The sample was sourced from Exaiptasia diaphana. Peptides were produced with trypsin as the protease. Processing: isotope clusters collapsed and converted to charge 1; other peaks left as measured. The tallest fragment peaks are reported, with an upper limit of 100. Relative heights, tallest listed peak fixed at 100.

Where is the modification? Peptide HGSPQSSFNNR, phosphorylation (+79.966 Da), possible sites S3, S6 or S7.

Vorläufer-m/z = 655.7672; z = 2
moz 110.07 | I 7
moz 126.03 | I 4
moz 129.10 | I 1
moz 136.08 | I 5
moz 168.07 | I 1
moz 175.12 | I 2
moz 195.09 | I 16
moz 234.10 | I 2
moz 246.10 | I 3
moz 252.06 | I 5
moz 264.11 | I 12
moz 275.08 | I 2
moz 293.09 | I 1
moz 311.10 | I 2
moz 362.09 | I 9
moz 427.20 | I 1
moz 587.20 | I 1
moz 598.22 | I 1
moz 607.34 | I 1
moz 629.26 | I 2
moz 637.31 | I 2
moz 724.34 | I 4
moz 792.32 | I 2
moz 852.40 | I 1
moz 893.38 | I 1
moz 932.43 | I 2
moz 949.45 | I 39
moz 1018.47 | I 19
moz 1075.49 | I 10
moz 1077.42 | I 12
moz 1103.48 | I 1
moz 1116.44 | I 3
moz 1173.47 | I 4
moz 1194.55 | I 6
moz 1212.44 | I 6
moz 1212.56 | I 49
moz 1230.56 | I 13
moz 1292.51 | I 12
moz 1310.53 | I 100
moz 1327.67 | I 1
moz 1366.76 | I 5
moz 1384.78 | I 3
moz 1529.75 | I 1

The modification must be on S3, not on S6, to fit b3 at 362.09, y6 at 724.34 and y8 at 949.45. Judged by b3 at 362.09, y6 at 724.34 and y8 at 949.45, the fit is to S3 and not to S7. S3 carries the modification: HGS(ph)PQSSFNNR.

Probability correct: 99%
Matched peaks:
H immonium 110.07
y1 175.12
b2 195.09
b3-H3PO4 264.11
b3 362.09
b5 587.20
y5 637.31
y6 724.34
y7 852.40
y8-NH3 932.43
y8 949.45
y9-H3PO4 1018.47
y10-H3PO4 1075.49
y9 1116.44
y10 1173.47
precursor 1310.53